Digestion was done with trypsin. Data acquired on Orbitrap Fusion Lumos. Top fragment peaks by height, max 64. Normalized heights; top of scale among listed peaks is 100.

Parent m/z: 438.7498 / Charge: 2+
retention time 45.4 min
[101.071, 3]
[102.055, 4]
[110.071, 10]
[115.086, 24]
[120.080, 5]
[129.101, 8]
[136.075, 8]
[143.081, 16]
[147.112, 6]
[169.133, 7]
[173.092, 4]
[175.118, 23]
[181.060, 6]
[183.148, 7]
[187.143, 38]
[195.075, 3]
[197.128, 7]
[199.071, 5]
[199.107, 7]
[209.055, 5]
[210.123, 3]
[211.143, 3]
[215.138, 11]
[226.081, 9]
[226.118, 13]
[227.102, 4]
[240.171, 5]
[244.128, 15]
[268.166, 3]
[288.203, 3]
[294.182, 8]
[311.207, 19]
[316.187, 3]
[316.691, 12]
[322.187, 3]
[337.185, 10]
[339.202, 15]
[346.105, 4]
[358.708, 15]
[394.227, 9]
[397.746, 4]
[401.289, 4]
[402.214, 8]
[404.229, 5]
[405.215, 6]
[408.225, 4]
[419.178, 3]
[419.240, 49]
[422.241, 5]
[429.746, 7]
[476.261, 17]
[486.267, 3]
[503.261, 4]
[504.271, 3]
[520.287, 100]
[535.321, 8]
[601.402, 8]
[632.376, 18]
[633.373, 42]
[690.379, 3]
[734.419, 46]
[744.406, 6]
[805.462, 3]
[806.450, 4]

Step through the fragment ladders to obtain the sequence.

The precursor m/z of 438.7498 at charge 2+ translates to a neutral mass of 875.485 Da.

Starting from water plus a proton (19.018), the y series reads from the C-terminus:
y1 175.118: +156.100 = R
y2 322.187: +147.069 = F
y3 419.240: +97.053 = P
y4 520.287: +101.047 = T
y5 633.373: +113.086 = L/I
y6 734.419: +101.046 = T
y7 805.462: +71.043 = A
Intact peptide (MH+) less the final y ion: 71.03 = A

Here is the b series, read from the N-terminus and starting from a proton (1.007):
b2 143.081: +142.074 = maybe A + A
b3 244.128: +101.047 = T

The peptide matched here is AATITPFR; its mass is calculated as 875.487 Da. The ladders do not distinguish L from I.

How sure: high
Fragment ions:
ion	m/z
a2	115.086
imm(F)	120.080
b2	143.081
internal AT	173.092
y1	175.118
internal TI-28	187.143
internal TI-18	197.128
internal TP	199.107
internal TI	215.138
b3-18	226.118
b3	244.128
internal TIT	316.187
y2	322.187
b4-18	339.202
y6-18(2+)	358.708
y7-18(2+)	394.227
y3-17	402.214
y3	419.240
parent-18(2+)	429.746
y4-17	503.261
y4	520.287
y5	633.373
y6	734.419
y7	805.462